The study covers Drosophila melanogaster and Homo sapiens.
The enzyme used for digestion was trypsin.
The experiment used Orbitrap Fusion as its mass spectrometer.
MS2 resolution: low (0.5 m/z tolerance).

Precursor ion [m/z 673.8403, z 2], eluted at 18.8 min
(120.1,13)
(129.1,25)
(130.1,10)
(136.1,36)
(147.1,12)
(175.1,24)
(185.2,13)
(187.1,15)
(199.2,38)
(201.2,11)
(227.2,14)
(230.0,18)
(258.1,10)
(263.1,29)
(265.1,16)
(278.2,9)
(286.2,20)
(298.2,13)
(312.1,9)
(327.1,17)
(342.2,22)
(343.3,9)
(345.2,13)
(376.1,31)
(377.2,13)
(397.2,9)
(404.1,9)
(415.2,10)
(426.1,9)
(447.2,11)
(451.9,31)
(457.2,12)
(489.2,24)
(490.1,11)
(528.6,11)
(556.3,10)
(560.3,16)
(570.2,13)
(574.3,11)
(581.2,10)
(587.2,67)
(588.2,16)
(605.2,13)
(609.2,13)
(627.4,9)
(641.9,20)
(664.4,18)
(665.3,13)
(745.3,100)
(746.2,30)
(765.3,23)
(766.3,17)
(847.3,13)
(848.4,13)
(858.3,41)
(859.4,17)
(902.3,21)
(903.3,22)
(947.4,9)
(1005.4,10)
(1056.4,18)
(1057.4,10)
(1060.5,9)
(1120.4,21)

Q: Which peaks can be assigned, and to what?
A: y1 175.1 | a2 199.2 | b2 227.2 | b3 342.2 | y3 376.1 | b4 489.2 | y4 490.1 | y5-NH3 570.2 | a5 574.3 | y5 587.2 | y5 iso1 588.2 | y7 745.3 | y7 iso1 746.2 | y8 858.3 | y8 iso1 859.4 | y9 1005.4 | y10 1120.4

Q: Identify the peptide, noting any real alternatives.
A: LLDM[Oxidation]LASPNSNR
Assignment confidence: 99%

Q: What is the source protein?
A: Integrator complex subunit 1 (IntS1, Q9W1C5, Drosophila melanogaster), residues 1311 to 1322.

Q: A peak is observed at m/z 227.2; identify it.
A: Ion b2 is the peak at m/z 227.2: the first 2 residues (LL), charge 1+.

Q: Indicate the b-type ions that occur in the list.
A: b2, b3 and b4.